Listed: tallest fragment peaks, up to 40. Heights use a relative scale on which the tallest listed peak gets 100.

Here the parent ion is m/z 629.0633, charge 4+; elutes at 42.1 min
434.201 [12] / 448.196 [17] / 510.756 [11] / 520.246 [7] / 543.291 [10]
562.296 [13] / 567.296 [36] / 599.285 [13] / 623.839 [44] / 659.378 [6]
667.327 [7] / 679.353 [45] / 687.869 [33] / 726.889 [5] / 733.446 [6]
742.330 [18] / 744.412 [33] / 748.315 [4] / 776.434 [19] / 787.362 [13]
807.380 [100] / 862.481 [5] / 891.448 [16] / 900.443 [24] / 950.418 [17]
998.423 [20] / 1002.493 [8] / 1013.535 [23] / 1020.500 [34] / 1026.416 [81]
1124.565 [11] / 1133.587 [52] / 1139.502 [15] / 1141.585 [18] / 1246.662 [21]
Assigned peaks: {"1026.42": "b9", "1133.59": "y10", "679.35": "y12-NH3++", "623.84": "y11++", "567.30": "y10++", "1020.50": "y9", "744.41": "y13++", "687.87": "y12++", "1246.66": "y11", "998.42": "a9", "776.43": "y7", "448.20": "b8++", "891.45": "y8", "1139.50": "b10", "510.76": "y9++", "1002.49": "y9-H2O", "667.33": "b6", "520.25": "b5"}
Sequences that fit:
1) AHPDVFN(-nh3)MMLQILEDGRLTDSK, 0.40
2) something unlisted, 0.60

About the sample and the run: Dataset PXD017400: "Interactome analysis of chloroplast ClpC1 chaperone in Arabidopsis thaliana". The sample under study is from Arabidopsis thaliana. Conditions of this sample: material: rosette leaf, StrepTactin affinity eluate. enzyme=trypsin. Instrument for these spectra: Q Exactive.